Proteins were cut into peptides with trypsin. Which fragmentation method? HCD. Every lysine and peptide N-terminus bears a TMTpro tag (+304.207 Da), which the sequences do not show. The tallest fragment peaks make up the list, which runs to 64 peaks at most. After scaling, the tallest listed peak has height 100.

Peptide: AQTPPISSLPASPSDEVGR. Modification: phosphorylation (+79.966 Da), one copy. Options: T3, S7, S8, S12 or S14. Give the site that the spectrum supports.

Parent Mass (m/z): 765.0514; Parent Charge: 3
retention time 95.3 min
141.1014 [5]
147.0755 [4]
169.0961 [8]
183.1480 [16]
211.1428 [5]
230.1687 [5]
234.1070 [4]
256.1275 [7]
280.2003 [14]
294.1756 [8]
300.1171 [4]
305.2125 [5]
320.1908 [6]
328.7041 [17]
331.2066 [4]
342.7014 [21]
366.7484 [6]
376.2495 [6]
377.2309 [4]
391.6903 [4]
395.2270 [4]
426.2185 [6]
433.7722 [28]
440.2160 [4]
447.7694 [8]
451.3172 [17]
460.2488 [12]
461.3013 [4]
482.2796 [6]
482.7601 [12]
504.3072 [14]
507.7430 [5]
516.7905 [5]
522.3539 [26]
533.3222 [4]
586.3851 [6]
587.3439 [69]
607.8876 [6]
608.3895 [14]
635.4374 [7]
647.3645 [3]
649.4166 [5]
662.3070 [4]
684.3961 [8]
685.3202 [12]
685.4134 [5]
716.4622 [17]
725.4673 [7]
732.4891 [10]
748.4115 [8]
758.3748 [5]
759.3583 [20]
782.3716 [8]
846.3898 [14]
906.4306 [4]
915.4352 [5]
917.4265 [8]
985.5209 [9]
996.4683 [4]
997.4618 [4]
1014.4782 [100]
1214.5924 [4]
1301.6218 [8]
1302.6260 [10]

The site turns out to be T3: AQT[+79.9663]PPISSLPASPSDEVGR. The fragment evidence, b3 at 685.3202, b4 at 782.3716 and y13 at 1301.6218, agrees with T3 but not with S7. It is T3, and not S8, that fits b3 at 685.3202, b4 at 782.3716 and y13 at 1301.6218. On the basis of b3 at 685.3202, y8 at 846.3898 and y10 at 1014.4782, the site that fits is T3, not S12.

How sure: almost certain, 99%
Explained peaks: y3 +VGR = 331.2066, y4 +E = 460.2488, y6 +SD = 662.3070, y7 +P = 759.3583, y8 +S = 846.3898, y9 +A = 917.4265, y10 +P = 1014.4782, y10(2+) = 507.7430, y12 +SL = 1214.5924, y13 +S = 1301.6218, b1 +A = 376.2495, b2 +Q = 504.3072, b3 +T[+79.9663] = 685.3202, b4 +P = 782.3716, y10-18 = 996.4683, b3-98 = 587.3439, b4-98 = 684.3961, int. PA-28 = 141.1014, int. PA = 169.0961, int. PI-28 = 183.1480, int. PI = 211.1428, int. PAS = 256.1275, int. PSD = 300.1171, int. PPIS = 395.2270, intact tag = 305.2125, y13 isotope = 1302.6260